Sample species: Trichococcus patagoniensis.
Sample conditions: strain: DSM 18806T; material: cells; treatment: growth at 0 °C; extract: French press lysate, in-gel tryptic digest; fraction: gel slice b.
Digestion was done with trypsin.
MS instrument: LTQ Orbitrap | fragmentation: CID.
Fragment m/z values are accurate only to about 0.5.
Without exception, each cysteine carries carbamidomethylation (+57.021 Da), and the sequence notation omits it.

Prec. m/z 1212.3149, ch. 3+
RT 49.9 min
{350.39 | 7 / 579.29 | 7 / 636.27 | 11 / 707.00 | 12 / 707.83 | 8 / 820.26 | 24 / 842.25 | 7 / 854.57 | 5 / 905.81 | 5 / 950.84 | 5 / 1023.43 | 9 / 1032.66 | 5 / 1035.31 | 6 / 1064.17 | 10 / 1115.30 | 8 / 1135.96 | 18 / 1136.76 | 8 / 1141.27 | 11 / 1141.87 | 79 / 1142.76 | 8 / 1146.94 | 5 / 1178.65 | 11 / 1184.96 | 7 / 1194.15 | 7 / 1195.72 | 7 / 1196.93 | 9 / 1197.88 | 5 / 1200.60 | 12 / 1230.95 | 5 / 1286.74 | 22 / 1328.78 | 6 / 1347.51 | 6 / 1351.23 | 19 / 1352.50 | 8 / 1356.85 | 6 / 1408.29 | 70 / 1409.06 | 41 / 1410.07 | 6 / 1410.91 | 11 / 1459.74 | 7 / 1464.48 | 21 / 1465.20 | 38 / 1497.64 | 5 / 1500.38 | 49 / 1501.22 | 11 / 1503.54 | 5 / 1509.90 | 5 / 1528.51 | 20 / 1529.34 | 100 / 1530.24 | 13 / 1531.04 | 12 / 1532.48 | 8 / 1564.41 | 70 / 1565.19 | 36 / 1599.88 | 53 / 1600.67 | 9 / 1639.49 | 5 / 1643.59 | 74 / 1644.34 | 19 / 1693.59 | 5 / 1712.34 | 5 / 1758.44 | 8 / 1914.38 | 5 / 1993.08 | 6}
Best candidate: IVHSAAGAINESDVTLAAASNAIMIGFNVRPTPQAK [0.90]
Modified residues: none; Chemical formula: C158H260N46O50S; Theoretical neutral mass: 3633.8937 Da; Mass error: +8.0 ppm; Bonds covered: 14 of 35; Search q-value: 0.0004; From protein: Translation initiation factor IF-2 (infB, A0A2T5IKA0)
Fragment annotation: b7 636.27 | b8 707.00 | b9 820.26 | b22-H2O²⁺ 1023.43 | b22²⁺ 1032.66 | a11 1035.31 | y22²⁺ 1135.96 | y34³⁺ 1141.87 | y25²⁺ 1286.74 | b14-NH3 1347.51 | y26²⁺ 1351.23 | y27²⁺ 1408.29 | y28²⁺ 1465.20 | b30²⁺ 1497.64 | y29²⁺ 1500.38 | y30²⁺ 1528.51 | y31²⁺ 1564.41 | y32²⁺ 1599.88 | y33²⁺ 1643.59 | b21 1993.08